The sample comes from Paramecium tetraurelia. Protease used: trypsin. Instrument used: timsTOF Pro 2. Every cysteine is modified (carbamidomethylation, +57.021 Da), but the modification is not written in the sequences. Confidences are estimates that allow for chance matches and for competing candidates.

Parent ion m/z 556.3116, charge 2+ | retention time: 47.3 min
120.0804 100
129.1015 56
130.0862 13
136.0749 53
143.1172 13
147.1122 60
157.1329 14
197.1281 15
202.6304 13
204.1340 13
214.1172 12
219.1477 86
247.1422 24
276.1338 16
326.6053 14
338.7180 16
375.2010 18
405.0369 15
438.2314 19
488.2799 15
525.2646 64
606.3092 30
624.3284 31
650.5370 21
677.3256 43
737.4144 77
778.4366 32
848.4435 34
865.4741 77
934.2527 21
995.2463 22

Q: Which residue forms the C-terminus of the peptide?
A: K = lysine.

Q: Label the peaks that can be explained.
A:
- 147.1122: y1 +K
- 438.2314: y3 +YQ
- 525.2646: y4 +S
- 624.3284: y5 +V
- 737.4144: y6 +L
- 865.4741: y7 +Q
- 247.1422: b2 +VF
- 375.2010: b3 +Q
- 488.2799: b4 +L
- 129.1015: y1-H2O
- 130.0862: y1-NH3
- 848.4435: y7-NH3
- 219.1477: a2
- 276.1338: int FQ
- 120.0804: imm. F
- 136.0749: imm. Y

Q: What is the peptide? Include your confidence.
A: VFQLVSYQK (prob. 0.99)

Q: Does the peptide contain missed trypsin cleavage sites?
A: No missed sites.

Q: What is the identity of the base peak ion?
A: It is imm. F at m/z 120.0804: the immonium ion of phenylalanine.